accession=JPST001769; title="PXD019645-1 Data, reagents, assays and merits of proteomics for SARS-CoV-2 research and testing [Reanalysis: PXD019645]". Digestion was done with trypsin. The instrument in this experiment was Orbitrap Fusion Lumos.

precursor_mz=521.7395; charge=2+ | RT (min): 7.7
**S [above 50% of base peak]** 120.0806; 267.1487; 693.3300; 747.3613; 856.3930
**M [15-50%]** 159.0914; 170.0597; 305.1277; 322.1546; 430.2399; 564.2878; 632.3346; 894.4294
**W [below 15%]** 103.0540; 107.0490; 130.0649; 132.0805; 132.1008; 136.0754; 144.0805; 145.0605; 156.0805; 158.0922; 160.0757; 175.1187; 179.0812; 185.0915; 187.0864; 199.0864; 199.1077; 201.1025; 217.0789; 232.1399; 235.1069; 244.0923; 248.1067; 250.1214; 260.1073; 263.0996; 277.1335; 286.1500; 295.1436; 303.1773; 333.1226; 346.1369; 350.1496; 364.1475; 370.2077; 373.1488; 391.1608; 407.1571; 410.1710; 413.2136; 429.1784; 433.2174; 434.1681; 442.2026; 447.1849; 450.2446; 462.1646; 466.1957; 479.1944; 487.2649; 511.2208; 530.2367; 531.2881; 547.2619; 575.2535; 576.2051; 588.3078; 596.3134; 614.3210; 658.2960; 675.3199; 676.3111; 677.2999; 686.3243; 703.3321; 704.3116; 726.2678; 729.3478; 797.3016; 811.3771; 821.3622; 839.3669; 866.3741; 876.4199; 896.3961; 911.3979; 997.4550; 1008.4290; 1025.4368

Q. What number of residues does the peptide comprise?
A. The peptide has 7 residues.

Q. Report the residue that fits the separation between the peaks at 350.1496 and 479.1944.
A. Delta = 129.0448; match: glutamate (E) (residue mass 129.0426).

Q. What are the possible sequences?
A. WYENFQR
Probability correct: 99%
Alternatives: none

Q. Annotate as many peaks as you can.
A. 120.0806 imm(F), 136.0754 imm(Y), 158.0922 y1-NH3, 159.0914 imm(W), 175.1187 y1, 244.0923 internal-EN, 286.1500 y2-NH3, 303.1773 y2, 322.1546 a2, 350.1496 b2, 373.1488 internal-ENF-H2O, 391.1608 internal-ENF, 407.1571 internal-YEN, 433.2174 y3-NH3, 450.2446 y3, 479.1944 b3, 547.2619 y4-NH3, 564.2878 y4, 576.2051 b4-NH3, 675.3199 y5-H2O, 693.3300 y5, 839.3669 y6-NH3, 856.3930 y6

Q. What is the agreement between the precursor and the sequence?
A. -2.3 ppm, based on a calculated m/z of 521.7407.

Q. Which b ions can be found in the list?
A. b2 and b3.